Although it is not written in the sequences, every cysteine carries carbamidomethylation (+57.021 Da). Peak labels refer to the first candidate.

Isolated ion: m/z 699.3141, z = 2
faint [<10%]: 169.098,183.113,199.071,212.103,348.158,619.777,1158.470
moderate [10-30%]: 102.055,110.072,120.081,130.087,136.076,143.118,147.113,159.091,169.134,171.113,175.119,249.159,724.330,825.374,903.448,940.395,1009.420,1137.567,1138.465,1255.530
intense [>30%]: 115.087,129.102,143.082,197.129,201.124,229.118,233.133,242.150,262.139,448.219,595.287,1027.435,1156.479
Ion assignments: 147.11 is y1 +K; 262.14 is y2 +D; 448.22 is y3 +W; 595.29 is y4 +F; 724.33 is y5 +E; 825.37 is y6 +T; 940.40 is y7 +D; 1027.44 is y8 +S; 1156.48 is y9 +E; 143.08 is b2 +AA; 242.15 is b3 +V; 129.10 is y1-H2O; 130.09 is y1-NH3; 1009.42 is y8-H2O; 1138.47 is y9-H2O; 115.09 is a2; 143.12 is int AV-CO; 171.11 is int AV; 201.12 is int VE-CO; 229.12 is int VE; 102.06 is imm(E); 120.08 is imm(F); 159.09 is imm(W)
Best candidate: AAVESDTEFWDK
Estimated probability: 0.99
Molecular formula: C62H88N14O23 | Calculated monoisotopic mass: 1396.6147 Da | Error: -0.7 ppm | Cleavages seen: 10 of 11 | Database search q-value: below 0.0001 | Organism: Mus musculus | Neutral mass: 1396.614 Da | Stretches of unproven order: none

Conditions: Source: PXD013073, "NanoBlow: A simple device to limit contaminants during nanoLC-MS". The biological source of the sample is Mus musculus. The protease used was trypsin. The peptide ions were fragmented by HCD; the mass spectrometer was Q Exactive.